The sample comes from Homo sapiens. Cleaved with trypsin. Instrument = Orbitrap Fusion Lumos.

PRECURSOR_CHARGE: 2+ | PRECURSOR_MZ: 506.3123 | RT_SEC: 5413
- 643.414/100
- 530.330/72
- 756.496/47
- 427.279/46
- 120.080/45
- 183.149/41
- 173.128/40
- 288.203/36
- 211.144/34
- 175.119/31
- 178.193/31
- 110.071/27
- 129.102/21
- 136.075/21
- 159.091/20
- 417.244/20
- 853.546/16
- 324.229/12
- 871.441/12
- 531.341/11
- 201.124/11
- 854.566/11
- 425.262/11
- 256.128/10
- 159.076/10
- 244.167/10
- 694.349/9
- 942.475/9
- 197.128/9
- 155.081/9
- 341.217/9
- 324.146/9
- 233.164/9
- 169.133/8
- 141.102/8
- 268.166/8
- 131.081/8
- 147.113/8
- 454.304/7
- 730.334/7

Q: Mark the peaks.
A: 131.08 [a(2)] | 155.08 [int GP] | 159.08 [b(2)] | 175.12 [y(1)] | 183.15 [int PL-CO] | 211.14 [int PL] | 256.13 [b(3)] | 268.17 [int GPL] | 288.20 [y(2)] | 324.23 [int PLL] | 417.24 [y(3)] | 427.28 [y(7)++] | 530.33 [y(4)] | 643.41 [y(5)] | 756.50 [y(6)] | 853.55 [y(7)]

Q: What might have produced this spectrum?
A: TGPLLIELR
Posterior probability: 0.99
Other candidates: none close

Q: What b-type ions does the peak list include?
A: b2 and b3.

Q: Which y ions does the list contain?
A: y1, y2, y3, y4, y5, y6 and y7.